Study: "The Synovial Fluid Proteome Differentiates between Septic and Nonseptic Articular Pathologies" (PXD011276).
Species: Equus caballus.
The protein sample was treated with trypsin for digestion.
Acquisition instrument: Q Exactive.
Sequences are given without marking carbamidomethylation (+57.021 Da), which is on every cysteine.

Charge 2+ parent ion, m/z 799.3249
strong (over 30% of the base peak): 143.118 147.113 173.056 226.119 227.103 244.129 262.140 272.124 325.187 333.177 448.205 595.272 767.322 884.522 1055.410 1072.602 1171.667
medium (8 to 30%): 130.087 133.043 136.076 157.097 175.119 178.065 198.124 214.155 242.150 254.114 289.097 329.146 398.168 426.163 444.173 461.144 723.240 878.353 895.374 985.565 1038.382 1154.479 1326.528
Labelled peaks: 147.113 y1 | 262.140 y2 | 333.177 y3 | 448.205 y4 | 595.272 y5 | 767.322 y7 | 895.374 y8 | 1055.410 y9 | 1154.479 y10 | 1326.528 y12 | 173.056 b2 | 272.124 b3 | 329.146 b4 | 444.173 b5 | 130.087 y1-NH3 | 878.353 y8-NH3 | 1038.382 y9-NH3 | 254.114 b3-H2O | 426.163 b5-H2O | 244.129 a3 | 157.097 int(GV) | 289.097 int(CQ) | 461.144 int(CQGD) | 133.043 imm. C(cam)
Call: DGVGDVCQGDFDADK (99%)
Molecular formula: C64H96N18O28S
Calculated mass: 1596.6362 Da
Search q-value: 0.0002
Protein's organism: Equus caballus
Stretches of unproven order: D1-G2, G9-D10
Probably co-isolated: KAPQVSTPTLVEIGR (2+, m/z 798.46): 175.119 y1 | 884.522 y8 | 985.565 y9 | 1072.602 y10 | 1171.667 y11